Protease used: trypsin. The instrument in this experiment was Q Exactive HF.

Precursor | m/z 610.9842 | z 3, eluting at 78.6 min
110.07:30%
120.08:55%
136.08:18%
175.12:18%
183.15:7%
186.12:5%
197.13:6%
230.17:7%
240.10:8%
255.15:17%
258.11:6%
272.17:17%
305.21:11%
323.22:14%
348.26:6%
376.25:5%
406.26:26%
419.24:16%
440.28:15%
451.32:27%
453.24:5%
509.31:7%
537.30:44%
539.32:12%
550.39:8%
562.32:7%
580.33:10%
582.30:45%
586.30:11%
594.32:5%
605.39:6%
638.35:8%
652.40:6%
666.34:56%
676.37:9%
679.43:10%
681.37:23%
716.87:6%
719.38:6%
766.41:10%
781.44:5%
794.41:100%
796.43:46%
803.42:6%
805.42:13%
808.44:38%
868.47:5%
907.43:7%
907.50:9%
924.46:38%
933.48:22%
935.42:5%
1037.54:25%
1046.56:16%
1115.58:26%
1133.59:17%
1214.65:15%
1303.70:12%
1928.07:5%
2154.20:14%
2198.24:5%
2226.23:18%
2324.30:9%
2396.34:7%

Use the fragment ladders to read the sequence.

The precursor, m/z 610.9842 with charge state 3+, has neutral mass 1829.931 Da.

With water plus a proton (19.018) as the starting point, the y ladder from the C-terminus reads:
y1 175.12: +156.10 = R
y2 272.17: +97.05 = P
y3 419.24: +147.07 = F
y4 582.30: +163.06 = Y
y5 681.37: +99.07 = V
y7 924.46: +243.09 = a mass that would fit D + Q, or E + N, or G + W
y8 1037.54: +113.08 = L/I
From: last y ion; to: whole peptide (MH+); difference: 793.40 = an open gap

b series, N-terminal residue first, counted from a proton (1.007):
b1 406.26: +405.25 = T with the terminal +304.21
b2 537.30: +131.04 = M
b3 666.34: +129.04 = E
b4 794.41: +128.07 = Q

These steps get as far as [TMTpro]-TMEQL[gap 243.09]VYFPR, leaving the gaps open. L stands for leucine or isoleucine, which have the same mass.

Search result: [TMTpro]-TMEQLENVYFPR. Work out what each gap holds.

- EN: calculated 243.086, observed 243.09
Whole peptide: calculated 1829.931 Da, measured 1829.931.

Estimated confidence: confident
Labelled peaks:
y1: 175.12
y2: 272.17
y3: 419.24
y4: 582.30
y5: 681.37
y7: 924.46
y8: 1037.54
b1: 406.26
b2: 537.30
b3: 666.34
b4: 794.41
y2-NH3: 255.15
y7-NH3: 907.43
a2: 509.31
a3: 638.35
a4: 766.41
int. EQ-H2O: 240.10
int. EQ: 258.11
immonium F: 120.08
immonium Y: 136.08
whole tag: 305.21